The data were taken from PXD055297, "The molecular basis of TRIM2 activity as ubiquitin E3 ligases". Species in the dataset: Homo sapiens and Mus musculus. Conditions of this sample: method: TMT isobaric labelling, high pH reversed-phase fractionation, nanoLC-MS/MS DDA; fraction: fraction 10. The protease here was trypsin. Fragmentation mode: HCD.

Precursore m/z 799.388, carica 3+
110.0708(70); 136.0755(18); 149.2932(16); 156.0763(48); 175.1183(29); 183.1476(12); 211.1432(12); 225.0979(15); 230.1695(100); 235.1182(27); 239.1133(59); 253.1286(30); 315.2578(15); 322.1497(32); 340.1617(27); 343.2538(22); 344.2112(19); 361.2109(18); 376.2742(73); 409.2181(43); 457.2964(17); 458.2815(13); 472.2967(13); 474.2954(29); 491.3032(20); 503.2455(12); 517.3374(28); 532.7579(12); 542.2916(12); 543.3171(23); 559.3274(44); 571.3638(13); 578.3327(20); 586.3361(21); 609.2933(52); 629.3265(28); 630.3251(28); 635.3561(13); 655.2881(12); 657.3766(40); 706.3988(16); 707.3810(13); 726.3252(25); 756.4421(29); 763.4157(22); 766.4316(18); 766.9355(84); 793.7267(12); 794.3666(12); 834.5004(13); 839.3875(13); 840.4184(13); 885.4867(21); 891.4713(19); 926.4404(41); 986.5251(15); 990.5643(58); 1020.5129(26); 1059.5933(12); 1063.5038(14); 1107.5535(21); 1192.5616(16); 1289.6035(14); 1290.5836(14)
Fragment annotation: y1 +R = 175.1183, y3 +FS = 409.2181, y5 +MD = 655.2881, y6 +A = 726.3252, y8 +SL = 926.4404, y9 +H = 1063.5038, y10 +E = 1192.5616, y11 +P = 1289.6035, b3 +[+229.1629]-SIE = 559.3274, b4 +F = 706.3988, b5 +G = 763.4157, b6 +Q = 891.4713, b7 +E = 1020.5129, b8 +S = 1107.5535, imm. H = 110.0708, whole tag = 230.1695
Proposed peptide: [+229.1629]-SIEFGQESPEHSLAMDFSR - 90%
Chemical formula: C101[13C]4H159N26[15N]O35S; Matched intensity: 31%; Bonds covered: 13 of 18; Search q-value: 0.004; Organism: Mus musculus; Neutral mass: 2395.142 Da; Peptide ends: one end was not made by the enzyme; Order not shown by the fragments: S1-E3, S12-L13, M15-D16, F17-S18